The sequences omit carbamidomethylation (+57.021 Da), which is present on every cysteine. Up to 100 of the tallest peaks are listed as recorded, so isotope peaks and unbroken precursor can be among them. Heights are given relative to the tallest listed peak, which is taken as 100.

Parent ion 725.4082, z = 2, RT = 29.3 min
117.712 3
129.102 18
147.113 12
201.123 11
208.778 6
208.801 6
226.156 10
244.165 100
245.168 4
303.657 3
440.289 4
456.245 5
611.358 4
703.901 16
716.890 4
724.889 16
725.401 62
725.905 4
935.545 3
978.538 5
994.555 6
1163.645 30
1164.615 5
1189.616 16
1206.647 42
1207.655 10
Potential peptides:
1) EVPK(carb)REVLPDPK (0.35)
Neutral mass: 1448.802 Da
Ion assignments: 147.113: y1 | 244.165: y2 | 456.245: y4 | 1206.647: b10 | 129.102: y1-H2O | 226.156: y2-H2O | 1189.616: b10-NH3 | 201.123: a2 | 716.890: precursor-NH3^2 | 245.168: y2 isotope | 1207.655: b10 isotope

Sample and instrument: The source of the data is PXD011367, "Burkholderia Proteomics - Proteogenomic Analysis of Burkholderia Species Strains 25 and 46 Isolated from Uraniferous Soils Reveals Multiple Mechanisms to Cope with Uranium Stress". Sample origin: Burkholderia sp. H5.7(2011). Conditions of this sample: strain: SRS-46; genome: SAMN08567954; material: cells; treatment: uranyl nitrate; dose: 1000 µM uranium; time: 1 day; medium: 4 M medium with 0.04% yeast extract. The proteins underwent trypsin digestion. Note that the instrument was Q Exactive.